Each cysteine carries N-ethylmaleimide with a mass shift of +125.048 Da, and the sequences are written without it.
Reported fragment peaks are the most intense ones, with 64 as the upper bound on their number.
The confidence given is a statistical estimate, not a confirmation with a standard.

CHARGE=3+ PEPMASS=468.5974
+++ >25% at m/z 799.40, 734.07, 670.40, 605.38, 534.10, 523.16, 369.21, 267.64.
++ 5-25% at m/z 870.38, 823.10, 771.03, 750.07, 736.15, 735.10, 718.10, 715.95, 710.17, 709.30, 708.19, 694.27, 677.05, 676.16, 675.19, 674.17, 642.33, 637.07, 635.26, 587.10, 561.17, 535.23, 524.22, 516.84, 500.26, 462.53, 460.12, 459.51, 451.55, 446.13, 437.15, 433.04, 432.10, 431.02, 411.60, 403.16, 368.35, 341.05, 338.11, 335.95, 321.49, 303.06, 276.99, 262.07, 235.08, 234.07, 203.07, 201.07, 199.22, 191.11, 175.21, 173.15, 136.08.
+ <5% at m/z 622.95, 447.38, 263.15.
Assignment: RLVPGFEAPVYR (confidence 99%)
Modifications: none
Chemical formula: C66H102N18O16
Intensity explained: 52%
Precursor neutral mass: 1402.770 Da
Order not fixed by the main ion series: R1-V3, P4-G5
What each peak is: imm(Y) 136.08, y1+ 175.21, b5++ 262.07, y4++ 267.64, y5++ 303.06, y2+ 338.11, b3+ 369.21, y3+ 437.15, b5+ 523.16, b5+ iso1 524.22, y4+ or b10++ 534.10, y5+ 605.38, b6+ 670.40, b7+ 799.40, b8+ 870.38

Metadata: The sample was digested using trypsin. Acquisition: HCD on Orbitrap Fusion Lumos. The fragment scans are low resolution (about ±0.5 m/z).